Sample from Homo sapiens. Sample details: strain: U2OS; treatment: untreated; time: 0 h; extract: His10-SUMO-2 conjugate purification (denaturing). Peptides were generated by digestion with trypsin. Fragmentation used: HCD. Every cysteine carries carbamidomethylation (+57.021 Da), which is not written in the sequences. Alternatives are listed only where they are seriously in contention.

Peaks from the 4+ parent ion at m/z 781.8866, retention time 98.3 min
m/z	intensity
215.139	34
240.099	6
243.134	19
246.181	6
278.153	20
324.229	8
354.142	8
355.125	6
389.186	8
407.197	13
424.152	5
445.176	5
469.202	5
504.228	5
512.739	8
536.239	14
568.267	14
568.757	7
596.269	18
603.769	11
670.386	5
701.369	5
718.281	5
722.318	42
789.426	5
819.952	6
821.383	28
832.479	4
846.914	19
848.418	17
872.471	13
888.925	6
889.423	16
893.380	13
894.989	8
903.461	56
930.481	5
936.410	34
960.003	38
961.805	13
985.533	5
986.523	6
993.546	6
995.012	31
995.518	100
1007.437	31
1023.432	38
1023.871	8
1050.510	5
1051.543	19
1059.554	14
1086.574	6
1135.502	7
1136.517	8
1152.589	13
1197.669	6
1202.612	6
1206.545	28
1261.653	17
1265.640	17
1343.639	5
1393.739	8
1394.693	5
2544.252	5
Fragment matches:
  278.15 y2 +MK
  407.20 y3 +E
  536.24 y4 +E
  722.32 y5 +W
  821.38 y6 +V
  1023.43 y8 +SD
  1136.52 y9 +I
  846.91 y14++
  903.46 y15++ +L
  960.00 y16++ +I
  995.52 y17++ +A
  1059.55 y18++ +Q
  243.13 b2 +LE
  596.27 b5 +SEH
  936.41 b8 +PDQ
  1007.44 b9 +A
  504.23 b9++
  1135.50 b10 +Q
  1206.55 b11 +A
  603.77 b11++
  930.48 b17++
  995.01 b18++ +E
  1051.54 b19++ +I
  701.37 b19+++
  1152.59 b21++ +SD
  389.19 y3-H2O
  986.52 y17-H2O++
  1086.57 y19-NH3++
  215.14 a2
  354.14 internal SEH
Likeliest peptide: LESEHPDQAQAILSRLAEISDVWEEMK (0.99)
Modified residues: none
Formula: C135H214N36O47S
Monoisotopic mass: 3123.5183 Da
Intensity explained: 71%
Bond coverage: 16 of 26
Protein match: Spectrin beta chain, non-erythrocytic 1 (SPTBN1, Q01082)
Location: 1022-1048
Precursor neutral mass: 3123.517 Da
Residues the ladder does not order: L1-E2, S3-H5, P6-Q8, S14-A17, S20-D21, M26-K27